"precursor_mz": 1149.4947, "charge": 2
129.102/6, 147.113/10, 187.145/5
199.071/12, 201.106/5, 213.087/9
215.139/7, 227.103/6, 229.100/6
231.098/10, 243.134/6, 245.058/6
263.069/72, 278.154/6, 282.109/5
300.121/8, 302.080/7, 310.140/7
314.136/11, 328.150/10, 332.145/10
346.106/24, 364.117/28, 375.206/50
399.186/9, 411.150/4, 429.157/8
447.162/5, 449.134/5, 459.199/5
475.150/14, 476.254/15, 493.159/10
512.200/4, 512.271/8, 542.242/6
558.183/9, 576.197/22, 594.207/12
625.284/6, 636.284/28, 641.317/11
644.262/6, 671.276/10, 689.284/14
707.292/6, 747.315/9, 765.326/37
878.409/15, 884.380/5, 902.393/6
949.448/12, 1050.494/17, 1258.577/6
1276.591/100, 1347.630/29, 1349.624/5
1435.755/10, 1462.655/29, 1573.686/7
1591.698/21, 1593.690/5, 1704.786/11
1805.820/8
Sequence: M(ox)DTETLEDAPETAIEC(cam)TPMK (confidence 99%)
Modified residues: oxidation on M1 and carbamidomethylation on C16; Molecular formula: C93H152N22O39S3; Error: -0.0 ppm; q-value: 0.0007; Precursor neutral mass: 2296.975 Da; Stretches of unproven order: M1-D2, P10-E11
Annotated peaks: y1-H2O 129.102; y1 147.113; int(TL-CO) 187.145; b2-CH4SO 199.071; int(PM-CO) 201.106; int(TE-H2O) 213.087; int(TL) 215.139; int(PE) 227.103; int(PM) 229.100; int(TE) 231.098; int(LE) 243.134; b2-H2O 245.058; b2 263.069; y2 278.154; b3-CH4SO 300.121; int(PET-H2O) 310.140; int(TET-H2O) 314.136; int(PET) 328.150; int(TET) 332.145; b3-H2O 346.106; b3 364.117; y3 375.206; int(APET) 399.186; b4-H2O 475.150; y4 476.254; b4 493.159; int(PETAI) 512.271; b5-H2O 576.197; b5 594.207; y5 636.284; int(PETAIE) 641.317; b6-H2O 689.284; b6 707.292; y6-H2O 747.315; y6 765.326; y7 878.409; y8 949.448; y9 1050.494; y11-H2O 1258.577; y11 1276.591; y12 1347.630; y13 1462.655; y14-H2O 1573.686; y14 1591.698; y15 1704.786; y16 1805.820

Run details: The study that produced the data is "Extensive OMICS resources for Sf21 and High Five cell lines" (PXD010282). Species in the dataset: Spodoptera frugiperda and Trichoplusia ni. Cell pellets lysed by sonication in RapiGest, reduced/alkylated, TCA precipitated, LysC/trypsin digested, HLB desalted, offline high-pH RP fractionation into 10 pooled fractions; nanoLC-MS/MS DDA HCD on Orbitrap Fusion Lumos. The sample: strain: Sf21; material: cells; extract: tryptic peptides, high pH reversed-phase prefractionated; method: MaxQuant Andromeda peak list, HCD FTMS. Proteins were proteolysed with trypsin. The software merged each recognised isotope cluster into one peak at charge 1.